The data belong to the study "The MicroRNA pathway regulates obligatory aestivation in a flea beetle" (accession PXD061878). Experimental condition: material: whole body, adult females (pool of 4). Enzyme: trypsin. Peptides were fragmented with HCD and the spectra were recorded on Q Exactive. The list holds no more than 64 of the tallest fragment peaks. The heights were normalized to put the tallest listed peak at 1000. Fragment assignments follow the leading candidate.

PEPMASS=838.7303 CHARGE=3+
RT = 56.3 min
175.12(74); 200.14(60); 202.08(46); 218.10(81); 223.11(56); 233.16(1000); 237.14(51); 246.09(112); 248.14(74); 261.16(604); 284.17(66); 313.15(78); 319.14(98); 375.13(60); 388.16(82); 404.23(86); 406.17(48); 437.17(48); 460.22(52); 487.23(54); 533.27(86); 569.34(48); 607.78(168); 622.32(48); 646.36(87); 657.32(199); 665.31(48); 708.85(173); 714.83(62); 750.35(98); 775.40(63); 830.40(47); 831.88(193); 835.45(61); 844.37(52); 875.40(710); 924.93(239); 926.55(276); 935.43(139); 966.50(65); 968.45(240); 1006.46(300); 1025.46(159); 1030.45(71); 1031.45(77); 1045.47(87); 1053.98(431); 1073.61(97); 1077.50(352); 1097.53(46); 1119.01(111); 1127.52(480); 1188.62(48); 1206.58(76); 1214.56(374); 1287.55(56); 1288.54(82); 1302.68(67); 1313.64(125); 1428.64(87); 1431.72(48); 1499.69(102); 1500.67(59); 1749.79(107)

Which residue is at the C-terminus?
R = arginine.

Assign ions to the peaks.
y1 +R: 175.12
y3 +QT: 404.23
y4 +E: 533.27
y6 +EI: 775.40
y7 +C(cam): 935.43
y8 +A: 1006.46
y9 +A: 1077.50
y10 +H: 1214.56
y10(2+): 607.78
y11 +V: 1313.64
y11(2+): 657.32
y12(2+) +D: 714.83
y13 +A: 1499.69
y13(2+): 750.35
y14(2+) +Y: 831.88
y15 +S: 1749.79
y15(2+): 875.40
y16(2+) +V: 924.93
y17(2+) +S: 968.45
y18(2+) +N: 1025.46
y19(2+) +G: 1053.98
y20(2+) +F: 1127.52
b2 +FL: 261.16
y19-NH3(2+): 1045.47
y20-NH3(2+): 1119.01
a2: 233.16
int. NS: 202.08
int. VH: 237.14
int. FGN: 319.14
int. FGNS: 406.17
int. SYAD: 437.17

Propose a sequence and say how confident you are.
FLFGNSVSYADVHAAC(cam)EIEQTR (confidence 99%)
Looks chimeric with: NMENDFPLFTAIHK, 2+, precursor 838.91. Ions: b2 246.09, y2 284.17, b3 375.13, y5 569.34, y8 926.55, y9 1073.61, y11 1302.68, y12 1431.72